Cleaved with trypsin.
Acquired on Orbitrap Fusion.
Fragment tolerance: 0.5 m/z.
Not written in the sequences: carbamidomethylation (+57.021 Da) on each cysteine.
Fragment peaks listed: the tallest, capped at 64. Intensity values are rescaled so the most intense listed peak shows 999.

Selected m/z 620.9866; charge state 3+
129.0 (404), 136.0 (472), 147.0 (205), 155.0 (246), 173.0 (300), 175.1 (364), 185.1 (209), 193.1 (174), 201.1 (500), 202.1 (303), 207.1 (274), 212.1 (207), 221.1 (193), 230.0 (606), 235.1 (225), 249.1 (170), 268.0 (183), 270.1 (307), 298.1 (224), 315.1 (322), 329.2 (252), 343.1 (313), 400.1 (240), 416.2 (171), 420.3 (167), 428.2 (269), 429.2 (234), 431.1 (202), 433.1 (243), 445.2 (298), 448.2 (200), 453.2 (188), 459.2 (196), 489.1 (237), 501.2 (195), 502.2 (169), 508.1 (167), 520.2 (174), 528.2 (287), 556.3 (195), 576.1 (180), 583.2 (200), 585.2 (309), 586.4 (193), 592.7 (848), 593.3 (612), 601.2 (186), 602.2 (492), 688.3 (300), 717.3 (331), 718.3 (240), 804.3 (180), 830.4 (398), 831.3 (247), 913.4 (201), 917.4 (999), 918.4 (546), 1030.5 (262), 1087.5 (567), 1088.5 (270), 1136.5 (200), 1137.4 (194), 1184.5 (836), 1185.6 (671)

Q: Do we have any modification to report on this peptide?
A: No, nothing to report.

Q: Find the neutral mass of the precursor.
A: With 1.00728 as the proton mass, (m/z − 1.00728) × 3 = 1859.938 Da.

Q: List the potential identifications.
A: NDLGYNPGISLDEGLKR 99%

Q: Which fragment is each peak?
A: 917.4 -> y8; 592.7 -> y11^2; 1184.5 -> y11; 1185.6 -> y11+i; 230.0 -> b2; 1087.5 -> y10; 918.4 -> y8+i; 602.2 -> y5; 136.0 -> imm(Y); 830.4 -> y7; 175.1 -> y1; 717.3 -> y6; 315.1 -> a3; 343.1 -> b3; 585.2 -> y5-NH3; 1088.5 -> y10+i; 1030.5 -> y9; 400.1 -> b4; 212.1 -> b2-H2O; 583.2 -> y16^3; 459.2 -> y8^2; 416.2 -> y3

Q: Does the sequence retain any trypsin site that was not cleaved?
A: 1; cleavage was missed after K16.

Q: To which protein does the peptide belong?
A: NAD-dependent epimerase/dehydratase (Tery_2262, Q112T4), residues 317 to 333.

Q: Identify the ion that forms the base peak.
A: Peak at m/z 917.4, assigned y8: the last 8 residues (SLDEGLKR), charge 1+.

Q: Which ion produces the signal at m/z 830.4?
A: For m/z 830.4, the assignment is y7: the last 7 residues (LDEGLKR), charge 1+.